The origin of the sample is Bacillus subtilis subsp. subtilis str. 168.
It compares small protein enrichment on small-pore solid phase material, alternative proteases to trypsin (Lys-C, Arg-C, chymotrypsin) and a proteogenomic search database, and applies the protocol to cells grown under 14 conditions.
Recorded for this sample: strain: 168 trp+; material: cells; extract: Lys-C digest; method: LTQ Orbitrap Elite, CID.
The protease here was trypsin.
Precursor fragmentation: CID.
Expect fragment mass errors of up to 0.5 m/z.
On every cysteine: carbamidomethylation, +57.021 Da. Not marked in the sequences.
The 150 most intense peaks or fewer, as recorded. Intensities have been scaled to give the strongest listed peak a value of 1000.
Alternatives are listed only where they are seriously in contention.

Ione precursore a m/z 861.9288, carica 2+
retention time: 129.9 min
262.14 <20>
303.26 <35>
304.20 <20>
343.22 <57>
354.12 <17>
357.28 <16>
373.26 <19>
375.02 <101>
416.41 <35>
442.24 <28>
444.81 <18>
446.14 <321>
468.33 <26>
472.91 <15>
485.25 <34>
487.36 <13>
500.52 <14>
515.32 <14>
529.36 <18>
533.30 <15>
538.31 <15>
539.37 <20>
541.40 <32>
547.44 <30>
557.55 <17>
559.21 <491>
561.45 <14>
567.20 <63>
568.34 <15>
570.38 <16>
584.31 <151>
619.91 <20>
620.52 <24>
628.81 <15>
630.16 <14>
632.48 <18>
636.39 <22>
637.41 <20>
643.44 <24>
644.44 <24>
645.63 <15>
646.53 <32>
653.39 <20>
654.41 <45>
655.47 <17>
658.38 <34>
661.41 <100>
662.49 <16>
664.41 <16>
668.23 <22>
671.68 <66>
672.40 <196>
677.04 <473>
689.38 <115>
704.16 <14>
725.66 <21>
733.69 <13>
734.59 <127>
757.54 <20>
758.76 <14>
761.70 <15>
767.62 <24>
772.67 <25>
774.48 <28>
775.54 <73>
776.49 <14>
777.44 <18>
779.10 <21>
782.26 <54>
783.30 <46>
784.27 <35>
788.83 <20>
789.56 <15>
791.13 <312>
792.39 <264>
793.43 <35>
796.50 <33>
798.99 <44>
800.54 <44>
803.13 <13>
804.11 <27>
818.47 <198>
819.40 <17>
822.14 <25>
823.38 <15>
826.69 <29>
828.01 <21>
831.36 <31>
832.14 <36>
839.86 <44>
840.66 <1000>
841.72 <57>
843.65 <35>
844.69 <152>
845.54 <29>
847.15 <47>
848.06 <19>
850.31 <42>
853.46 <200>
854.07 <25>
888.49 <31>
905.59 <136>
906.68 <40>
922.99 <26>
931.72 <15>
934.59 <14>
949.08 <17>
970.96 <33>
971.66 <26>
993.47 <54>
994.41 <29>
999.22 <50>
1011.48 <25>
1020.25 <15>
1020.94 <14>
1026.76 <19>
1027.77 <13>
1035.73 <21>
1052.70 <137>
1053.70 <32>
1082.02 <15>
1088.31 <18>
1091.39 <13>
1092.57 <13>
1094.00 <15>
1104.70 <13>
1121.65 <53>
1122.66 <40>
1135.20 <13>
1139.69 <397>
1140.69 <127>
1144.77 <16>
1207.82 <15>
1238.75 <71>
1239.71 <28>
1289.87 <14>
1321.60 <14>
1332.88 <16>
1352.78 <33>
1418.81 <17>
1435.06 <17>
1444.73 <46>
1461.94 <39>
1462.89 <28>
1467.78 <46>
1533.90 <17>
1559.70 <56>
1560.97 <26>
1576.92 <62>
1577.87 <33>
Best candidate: [Carbamyl]-VLDNVSFIMNREDK [fairly confident, 90%]
PTMs: carbamylation on the N-terminus; Monoisotopic mass: 1721.8407 Da; Precursor error: +1.4 ppm; Intensity explained: 40%; Bond coverage: 12 of 13; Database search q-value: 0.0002; Source protein: Uncharacterized ABC transporter ATP-binding protein YkpA (ykpA, O31716); Measured neutral mass: 1721.843 Da; Order taken from the database: R11-E12
Peak labels: 262.14: y2 | 343.22: a3 | 468.33: b4-NH3 | 485.25: b4 | 547.44: y4 | 584.31: b5 | 653.39: b6-H2O | 654.41: b6-NH3 | 655.47: b6-NH3 13C | 661.41: y5 | 662.49: y5 13C | 677.04: y11++ | 734.59: y12++ | 774.48: y6-H2O | 775.54: y6-NH3 | 776.49: y6-NH3 13C | 791.13: y13++ | 792.39: y6 | 793.43: y6 13C | 800.54: b7-H2O | 818.47: b7 | 819.40: b7 13C | 888.49: y7-NH3 | 905.59: y7 | 906.68: y7 13C | 1052.70: y8 | 1053.70: y8 13C | 1121.65: y9-H2O | 1139.69: y9 | 1140.69: y9 13C | 1238.75: y10 | 1239.71: y10 13C | 1352.78: y11 | 1444.73: b12-NH3 | 1461.94: b12 | 1462.89: b12 13C | 1467.78: y12 | 1576.92: b13 | 1577.87: b13 13C